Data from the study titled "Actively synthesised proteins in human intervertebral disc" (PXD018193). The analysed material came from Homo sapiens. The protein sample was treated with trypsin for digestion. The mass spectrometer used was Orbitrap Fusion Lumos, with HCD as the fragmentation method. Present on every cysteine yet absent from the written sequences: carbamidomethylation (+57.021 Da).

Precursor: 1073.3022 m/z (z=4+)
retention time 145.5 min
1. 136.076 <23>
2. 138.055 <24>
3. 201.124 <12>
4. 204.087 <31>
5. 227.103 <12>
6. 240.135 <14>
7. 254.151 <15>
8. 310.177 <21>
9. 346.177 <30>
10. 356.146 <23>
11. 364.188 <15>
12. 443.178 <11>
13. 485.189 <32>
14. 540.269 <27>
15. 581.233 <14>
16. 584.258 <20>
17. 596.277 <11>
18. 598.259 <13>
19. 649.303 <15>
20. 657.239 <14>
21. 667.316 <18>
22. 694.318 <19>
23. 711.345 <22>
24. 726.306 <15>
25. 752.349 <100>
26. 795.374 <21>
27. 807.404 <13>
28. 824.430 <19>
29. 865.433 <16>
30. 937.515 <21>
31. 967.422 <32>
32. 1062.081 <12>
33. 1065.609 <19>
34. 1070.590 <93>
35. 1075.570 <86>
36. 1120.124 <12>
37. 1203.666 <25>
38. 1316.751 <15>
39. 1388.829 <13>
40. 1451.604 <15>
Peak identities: 310.18 = y2 +YK, 540.27 = y4 +TE, 752.35 = y6 +PD, 865.43 = y7 +L, 1075.57 = y9 +PL, 1203.67 = y10 +K, 1316.75 = y11 +L, 1070.59 = y19^2+, 1120.12 = y20^2+ +V, 201.12 = b2 +VT, 364.19 = b3 +Y, 596.28 = b5 +MT, 667.32 = b6 +A, 795.37 = b7 +Q, 967.42 = b9 +GD, 1451.60 = b13, 1062.08 = y19-17^2+, 346.18 = b3-18, 649.30 = b6-18, 227.10 = PE internal, 254.15 = VPG internal, 356.15 = PEE internal, 443.18 = PDTE internal, 485.19 = PEEE internal, 584.26 = PEEEV internal, 598.26 = PGSQNN internal, 136.08 = immonium Y
Rank 1: VTYMTAQGDPEEEVIGTVMVPGSQNNLLLKPLLPDTEYK
Reliability: probable
Elemental formula: C190H305N45O63S2 | Calculated mass: 4289.1487 Da | Precursor mass error: +7.2 ppm | Cleavages seen: 16 of 38 | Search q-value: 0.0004 | Protein match: Collagen alpha-1(XIV) chain (COL14A1, Q05707) | Protein positions: 767-805 | Protein's organism: Homo sapiens